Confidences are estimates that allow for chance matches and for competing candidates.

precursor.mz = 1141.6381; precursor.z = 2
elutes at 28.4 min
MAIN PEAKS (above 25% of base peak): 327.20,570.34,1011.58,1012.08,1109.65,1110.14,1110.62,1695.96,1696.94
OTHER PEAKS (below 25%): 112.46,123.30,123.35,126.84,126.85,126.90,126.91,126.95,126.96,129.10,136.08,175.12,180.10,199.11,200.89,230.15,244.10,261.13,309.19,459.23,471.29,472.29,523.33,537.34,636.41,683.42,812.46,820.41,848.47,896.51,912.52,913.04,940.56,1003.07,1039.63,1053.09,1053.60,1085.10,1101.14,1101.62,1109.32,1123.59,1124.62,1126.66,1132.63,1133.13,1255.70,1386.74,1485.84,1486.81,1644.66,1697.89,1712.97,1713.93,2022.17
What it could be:
1. LM[Oxidation]PTKPLVMESVKEIPQLGR, 99%
Modifications: oxidation on M2; Formula: C101H176N26O29S2; Theoretical neutral mass: 2281.2538 Da; Intensity explained: 57%; Neutral mass: 2281.262 Da; Order not shown by the fragments: P3-T4, P6-V8, P16-G19
Explained peaks: 175.12 y_1, 261.13 b_2, 309.19 internal PTK-H2O, 327.20 internal PTK, 459.23 b_4, 537.34 internal PTKPL, 570.34 y_5, 636.41 internal PTKPLV, 683.42 y_6, 812.46 y_7, 848.47 y_15^2, 912.52 y_16^2, 940.56 y_8, 1003.07 y_18-NH3^2, 1011.58 y_18^2, 1012.08 y_18^2 iso1, 1039.63 y_9, 1085.10 y_19^2, 1109.65 y_10-NH3, 1126.66 y_10, 1132.63 precursor-H2O^2, 1133.13 precursor-NH3^2, 1255.70 y_11, 1386.74 y_12, 1695.96 y_15, 2022.17 y_18

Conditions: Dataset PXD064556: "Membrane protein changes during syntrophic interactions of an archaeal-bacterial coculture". Species listed for the study: Nitratidesulfovibrio vulgaris str. Hildenborough and Methanococcus maripaludis S2. Conditions of this sample: treatment: monoculture; material: whole cells; medium: CCMA medium, anaerobic, 37 °C; time: stationary phase. Peptides were generated by digestion with trypsin. The instrument in this experiment was Orbitrap Exploris 480; ions were fragmented by HCD.